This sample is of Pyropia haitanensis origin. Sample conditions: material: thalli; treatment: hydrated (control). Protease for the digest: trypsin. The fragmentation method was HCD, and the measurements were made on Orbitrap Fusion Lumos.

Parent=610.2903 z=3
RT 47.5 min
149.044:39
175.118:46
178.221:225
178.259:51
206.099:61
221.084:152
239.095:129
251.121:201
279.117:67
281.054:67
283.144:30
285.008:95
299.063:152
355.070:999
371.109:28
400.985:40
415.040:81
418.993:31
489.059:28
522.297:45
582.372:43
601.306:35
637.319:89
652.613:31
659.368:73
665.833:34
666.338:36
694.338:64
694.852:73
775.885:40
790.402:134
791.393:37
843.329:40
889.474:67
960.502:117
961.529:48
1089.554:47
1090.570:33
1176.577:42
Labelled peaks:
175.12: y1+ +R
522.30: y4+ +AIY
659.37: y5+ +H
790.40: y6+ +M
889.47: y7+ +V
960.50: y8+ +A
1089.55: y9+ +E
1176.58: y10+ +S
637.32: y11++ +P
665.83: y12++ +G
694.34: y13++ +G
775.89: y14++ +Y
279.12: b2+ +MF
251.12: a2+
666.34: y12++ isotope
Best candidate: MFYGGPSEAVMHAIYR, 99%
Mods: none
Mass error: +3.0 ppm
Bond coverage: 12 of 15
Observed mass: 1827.849 Da